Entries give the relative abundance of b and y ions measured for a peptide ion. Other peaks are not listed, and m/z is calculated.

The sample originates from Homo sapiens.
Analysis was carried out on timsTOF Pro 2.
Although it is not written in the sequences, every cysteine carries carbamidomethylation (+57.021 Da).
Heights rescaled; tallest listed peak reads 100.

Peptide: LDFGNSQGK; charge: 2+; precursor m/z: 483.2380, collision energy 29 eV
229.118 | 37 "b2"
419.225 | 49 "y4"
433.208 | 40 "b4"
533.268 | 38 "y5"
590.289 | 68 "y6"
634.283 | 26 "b6"
737.358 | 78 "y7"
852.385 | 100 "y8"

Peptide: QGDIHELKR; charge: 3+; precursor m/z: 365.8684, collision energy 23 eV
341.703 | 46 "y5^2"
398.245 | 53 "y6^2"
416.298 | 29 "y3"
455.759 | 51 "y7^2"
484.270 | 49 "y8^2"
545.341 | 100 "y4"
682.399 | 32 "y5"
795.484 | 16 "y6"

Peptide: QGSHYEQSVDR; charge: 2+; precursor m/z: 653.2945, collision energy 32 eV
410.178 | 79 "b4"
476.246 | 51 "y4"
573.242 | 39 "b5"
604.305 | 40 "y5"
733.348 | 12 "y6"
830.343 | 89 "b7"
896.411 | 100 "y7"
917.375 | 61 "b8"
1033.470 | 56 "y8"
1131.470 | 66 "b10"
1177.523 | 48 "y10"

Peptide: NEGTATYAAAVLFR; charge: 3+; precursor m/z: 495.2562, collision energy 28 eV
322.187 | 14 "y2"
435.271 | 44 "y3"
473.199 | 38 "b5"
534.340 | 100 "y4"
541.803 | 14 "y10^2"
574.247 | 53 "b6"
605.377 | 49 "y5"
676.414 | 39 "y6"
737.310 | 19 "b7"
747.451 | 41 "y7"
808.347 | 23 "b8"
879.384 | 18 "b9"
910.515 | 32 "y8"
1049.490 | 21 "b11"

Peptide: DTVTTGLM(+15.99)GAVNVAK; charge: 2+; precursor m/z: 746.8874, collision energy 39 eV
217.082 | 43 "b2"
316.150 | 30 "b3"
317.218 | 22 "y3"
417.198 | 30 "b4"
431.261 | 44 "y4"
518.246 | 15 "b5"
530.330 | 46 "y5"
575.267 | 42 "b6"
601.367 | 39 "y6"
658.388 | 72 "y7"
688.351 | 8 "b7"
805.424 | 65 "y8"
835.387 | 6 "b8"
892.408 | 7 "b9"
918.508 | 27 "y9"
963.445 | 14 "b10"
975.529 | 100 "y10"
1062.514 | 7 "b11"
1076.577 | 45 "y11"
1177.625 | 68 "y12"
1275.625 | 38 "b13"
1276.693 | 11 "y13"

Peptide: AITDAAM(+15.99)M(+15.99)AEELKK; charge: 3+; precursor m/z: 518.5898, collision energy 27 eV
388.292 | 26 "y3"
472.240 | 39 "b5"
506.246 | 43 "y8^2"
517.334 | 47 "y4"
541.765 | 35 "y9^2"
577.283 | 70 "y10^2"
634.797 | 52 "y11^2"
646.377 | 32 "y5"
685.321 | 100 "y12^2"
690.313 | 33 "b7"
704.328 | 29 "b13^2"
717.414 | 56 "y6"
741.863 | 28 "y13^2"
864.450 | 24 "y7"
1011.485 | 14 "y8"
1082.522 | 22 "y9"
1153.559 | 21 "y10"

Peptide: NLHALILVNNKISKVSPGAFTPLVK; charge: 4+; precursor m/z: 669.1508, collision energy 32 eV
365.193 | 29 "b3"
436.230 | 47 "b4"
465.276 | 83 "y9^2"
508.792 | 100 "y10^2"
549.314 | 11 "b5"
557.366 | 66 "y5"
662.398 | 24 "b6"
704.434 | 11 "y6"
715.928 | 67 "b13^2"
775.471 | 44 "y7"
775.482 | 34 "b7"
832.493 | 32 "y8"
843.501 | 98 "y16^2"
873.025 | 90 "b16^2"
929.545 | 32 "y9"
1016.578 | 51 "y10"
1443.857 | 39 "y14"

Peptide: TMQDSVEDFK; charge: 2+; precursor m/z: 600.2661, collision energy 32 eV
409.208 | 30 "y3"
476.181 | 35 "b4"
538.251 | 89 "y4"
563.213 | 22 "b5"
637.319 | 41 "y5"
662.281 | 35 "b6"
724.351 | 100 "y6"
839.378 | 70 "y7"
906.351 | 42 "b8"
967.437 | 53 "y8"
1098.477 | 25 "y9"